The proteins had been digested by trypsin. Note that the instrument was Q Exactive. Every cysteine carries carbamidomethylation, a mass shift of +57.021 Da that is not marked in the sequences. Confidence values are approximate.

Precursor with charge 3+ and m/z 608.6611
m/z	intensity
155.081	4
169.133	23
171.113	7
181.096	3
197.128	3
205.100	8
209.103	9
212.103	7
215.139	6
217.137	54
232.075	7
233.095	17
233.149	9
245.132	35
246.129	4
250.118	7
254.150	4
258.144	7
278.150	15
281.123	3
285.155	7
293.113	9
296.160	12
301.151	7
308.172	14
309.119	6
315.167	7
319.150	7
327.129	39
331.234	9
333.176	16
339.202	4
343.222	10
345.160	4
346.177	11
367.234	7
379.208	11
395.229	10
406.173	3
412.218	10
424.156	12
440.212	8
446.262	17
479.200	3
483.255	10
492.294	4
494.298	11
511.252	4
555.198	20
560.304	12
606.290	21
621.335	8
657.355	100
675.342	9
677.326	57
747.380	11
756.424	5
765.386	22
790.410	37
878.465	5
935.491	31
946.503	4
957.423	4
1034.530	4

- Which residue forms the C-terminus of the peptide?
  K, that is, lysine.

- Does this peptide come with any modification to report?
  Modifications to report: none.

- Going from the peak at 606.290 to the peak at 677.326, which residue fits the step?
  The residue matching the gap of 71.036 is alanine (A), residue mass 71.037.

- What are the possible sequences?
  VAHALESGLGVIACIGEK
P(correct): 0.99
Alternatives: none found

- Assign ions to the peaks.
  677.326 y6, 790.410 y7, 935.491 b10, 765.386 b8, 606.290 y5, 446.262 y4, 333.176 y3, 308.172 b3, 747.380 b8-18, 379.208 b4, 621.335 b6, 171.113 b2, 258.144 y2-18, 315.167 y3-18, 878.465 b9, 492.294 b5, 946.503 y9, 345.160 int IAC

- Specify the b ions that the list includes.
  b2, b3, b4, b5, b6, b8, b9 and b10.

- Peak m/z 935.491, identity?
  The signal at m/z 935.491 is annotated b10: the first 10 residues (VAHALESGLG), charge 1+.

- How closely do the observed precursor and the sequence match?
  With a calculated m/z of 608.6610, the error comes to +0.2 ppm.

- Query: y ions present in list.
  y3, y4, y5, y6, y7 and y9.